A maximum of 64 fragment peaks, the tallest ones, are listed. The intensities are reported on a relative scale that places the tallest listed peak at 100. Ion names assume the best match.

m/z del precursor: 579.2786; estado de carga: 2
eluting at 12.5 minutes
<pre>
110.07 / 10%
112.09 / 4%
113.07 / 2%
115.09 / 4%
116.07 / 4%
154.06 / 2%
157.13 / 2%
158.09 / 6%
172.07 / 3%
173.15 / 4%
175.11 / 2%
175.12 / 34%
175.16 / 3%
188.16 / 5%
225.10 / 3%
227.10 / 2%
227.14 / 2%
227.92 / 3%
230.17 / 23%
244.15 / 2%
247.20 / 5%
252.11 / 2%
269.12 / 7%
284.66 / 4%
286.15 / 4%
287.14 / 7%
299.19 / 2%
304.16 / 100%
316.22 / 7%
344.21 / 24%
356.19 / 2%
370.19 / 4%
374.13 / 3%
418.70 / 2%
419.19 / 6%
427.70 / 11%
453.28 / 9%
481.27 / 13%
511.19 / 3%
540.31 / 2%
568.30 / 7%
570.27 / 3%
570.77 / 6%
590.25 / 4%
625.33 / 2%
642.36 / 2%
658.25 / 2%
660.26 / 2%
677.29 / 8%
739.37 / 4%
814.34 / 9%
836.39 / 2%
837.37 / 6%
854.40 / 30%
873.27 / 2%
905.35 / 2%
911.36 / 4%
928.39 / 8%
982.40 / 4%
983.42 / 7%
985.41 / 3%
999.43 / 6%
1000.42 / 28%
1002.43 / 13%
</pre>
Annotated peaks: {"110.07": "imm. H", "112.09": "imm. R-NH3", "158.09": "y1-NH3+", "172.07": "int(GN)", "175.12": "y1+", "225.10": "int(HS)", "230.17": "intact tag", "286.15": "y2-H2O+", "287.14": "y2-NH3+", "304.16": "y2+", "316.22": "a1+", "344.21": "b1+", "370.19": "b5++", "374.13": "int(SGND)", "418.70": "b6-H2O++", "419.19": "y3+", "427.70": "b6++", "453.28": "a2+", "481.27": "b2+", "540.31": "a3+", "568.30": "b3+", "570.27": "prec-H2O++", "570.77": "prec-NH3++", "590.25": "y5+", "625.33": "b4+", "660.26": "y6-NH3+", "677.29": "y6+", "739.37": "b5+", "814.34": "y7+", "836.39": "b6-H2O+", "837.37": "b6-NH3+", "854.40": "b6+"}
Assignment: [TMT6plex]-NHSGNDER
Match confidence: 0.99
Mods: a TMT 6/10/11-plex tag on the N-terminus | Theoretical neutral mass: 1156.5424 Da | Bond coverage: 7 of 7 | Protein match: PHD finger protein 6 (PHF6, Q8IWS0) | Measured neutral mass: 1156.543 Da | Order not fixed by the main ion series: none

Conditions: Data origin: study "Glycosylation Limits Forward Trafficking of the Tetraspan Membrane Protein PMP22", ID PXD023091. This one is from Homo sapiens. The sample: strain: HEK293; material: cell lysate; treatment: anti-myc co-immunoprecipitation (PMP22 bait); extract: anti-myc immunoprecipitate; method: TMT 6-plex, MudPIT LC-MS/MS. The proteins were cleaved with trypsin. Fragmentation type: HCD.